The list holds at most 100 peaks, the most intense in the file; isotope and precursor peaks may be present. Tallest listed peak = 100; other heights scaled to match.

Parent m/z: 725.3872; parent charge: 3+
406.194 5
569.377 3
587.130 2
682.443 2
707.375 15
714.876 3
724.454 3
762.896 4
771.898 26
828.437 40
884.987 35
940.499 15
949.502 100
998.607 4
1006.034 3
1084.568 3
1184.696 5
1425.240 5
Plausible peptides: {"YIELLEAEIEELNRQVGR": "very likely, 90%"}
Modifications: none
Calculated mass: 2173.1379 Da
Bonds covered: 6 of 17
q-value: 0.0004
Order not shown by the fragments: A7-R18
Annotation: {"406.194": "b3", "707.375": "y12 2+", "762.896": "y13-H2O 2+", "771.898": "y13 2+", "828.437": "y14 2+", "884.987": "y15 2+", "940.499": "y16-H2O 2+", "949.502": "y16 2+", "1006.034": "y17 2+"}

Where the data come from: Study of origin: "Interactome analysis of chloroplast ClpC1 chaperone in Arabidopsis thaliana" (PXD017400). Organism(s): Arabidopsis thaliana. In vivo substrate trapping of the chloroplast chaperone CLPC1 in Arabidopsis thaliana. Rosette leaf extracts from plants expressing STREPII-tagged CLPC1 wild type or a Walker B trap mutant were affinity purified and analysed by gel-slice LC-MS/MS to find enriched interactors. The sample: material: rosette leaf, StrepTactin affinity eluate. Peptides were generated by digestion with trypsin. Analysis was carried out on Q Exactive.